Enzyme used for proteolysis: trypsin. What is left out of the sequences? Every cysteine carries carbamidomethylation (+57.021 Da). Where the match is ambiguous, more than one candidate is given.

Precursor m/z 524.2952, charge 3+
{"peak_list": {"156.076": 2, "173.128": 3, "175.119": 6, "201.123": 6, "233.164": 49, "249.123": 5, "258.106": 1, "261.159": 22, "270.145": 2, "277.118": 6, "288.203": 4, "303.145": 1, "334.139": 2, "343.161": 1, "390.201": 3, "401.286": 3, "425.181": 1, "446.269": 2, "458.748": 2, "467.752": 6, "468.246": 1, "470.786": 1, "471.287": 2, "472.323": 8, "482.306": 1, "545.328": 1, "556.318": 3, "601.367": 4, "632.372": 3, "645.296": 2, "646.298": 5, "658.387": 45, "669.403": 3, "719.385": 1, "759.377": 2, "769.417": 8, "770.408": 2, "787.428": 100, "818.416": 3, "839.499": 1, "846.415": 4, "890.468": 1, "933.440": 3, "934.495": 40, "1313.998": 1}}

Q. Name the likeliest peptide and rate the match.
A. NPRRIFEGEALLR, fairly confident, 90%

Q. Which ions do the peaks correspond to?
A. y7 787.43, internal IF-CO 233.16, y6 658.39, y8 934.50, internal IF 261.16, y4 472.32, y7-H2O 769.42, internal FE 277.12, y1 175.12, y8^2+ 467.75, internal FE-CO 249.12, y2 288.20, y5 601.37, internal IFE 390.20, y3 401.29, y7-NH3 770.41, y8-H2O^2+ 458.75, internal FEG 334.14, internal GEA 258.11

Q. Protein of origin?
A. Small ribosomal subunit protein uS4y (RPS9C, Q9FLF0), residues 68 to 80; the same sequence is also encoded elsewhere (other genes: 1).

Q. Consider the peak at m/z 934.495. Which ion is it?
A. The ion y8 accounts for m/z 934.495: the last 8 residues (FEGEALLR), charge 1+.

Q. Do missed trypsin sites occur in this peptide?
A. Yes: after R3 and R4 (2 in all).